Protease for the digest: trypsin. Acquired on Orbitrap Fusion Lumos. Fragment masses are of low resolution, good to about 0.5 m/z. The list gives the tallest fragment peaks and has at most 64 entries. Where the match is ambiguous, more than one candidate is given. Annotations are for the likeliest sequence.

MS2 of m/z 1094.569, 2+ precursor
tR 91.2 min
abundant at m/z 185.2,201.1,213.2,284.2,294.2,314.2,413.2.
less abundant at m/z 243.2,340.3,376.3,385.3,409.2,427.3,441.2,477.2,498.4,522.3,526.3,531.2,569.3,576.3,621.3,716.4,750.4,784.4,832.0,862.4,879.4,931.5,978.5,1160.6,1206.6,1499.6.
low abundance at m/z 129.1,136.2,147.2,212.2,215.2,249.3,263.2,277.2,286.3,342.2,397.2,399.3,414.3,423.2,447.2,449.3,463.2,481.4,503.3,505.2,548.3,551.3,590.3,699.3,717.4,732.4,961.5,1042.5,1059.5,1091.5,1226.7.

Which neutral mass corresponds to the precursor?
It is 2187.123 Da, since (m/z − 1.00728) × 2 gives that value.

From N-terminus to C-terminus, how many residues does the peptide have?
18 amino acid residues.

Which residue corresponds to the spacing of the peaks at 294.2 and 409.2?
That is a gap of 115.0, so it matches aspartate (D) (residue mass 115.0).

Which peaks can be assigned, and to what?
y1 = 147.2; y2 = 294.2; y3 = 409.2; y4 = 522.3; y5 = 621.3; y6 = 784.4; y7 = 931.5; y8 = 1059.5; y9 = 1160.6; y12 = 1499.6; y12 2+ = 750.4; y13 2+ = 832.0; b2 = 213.2; b3 = 284.2; b4 = 413.2; b5 = 526.3; y1-H2O = 129.1; y2-NH3 = 277.2; y4-NH3 = 505.2; y8-NH3 = 1042.5; y14-H2O 2+ = 879.4; a2 = 185.2; a4 = 385.3; a5 = 498.4; imm(Y) = 136.2; b4 isotope = 414.3

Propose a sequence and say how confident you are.
VIAEIYPNQTQFYVIDFK - confident

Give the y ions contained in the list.
y1, y2, y3, y4, y5, y6, y7, y8, y9, y12 and y13.

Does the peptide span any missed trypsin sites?
None were missed.

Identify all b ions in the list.
b2, b3, b4 and b5.

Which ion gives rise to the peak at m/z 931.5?
mz=931.5; ion=y7; description=the last 7 residues (FYVIDFK), charge 1+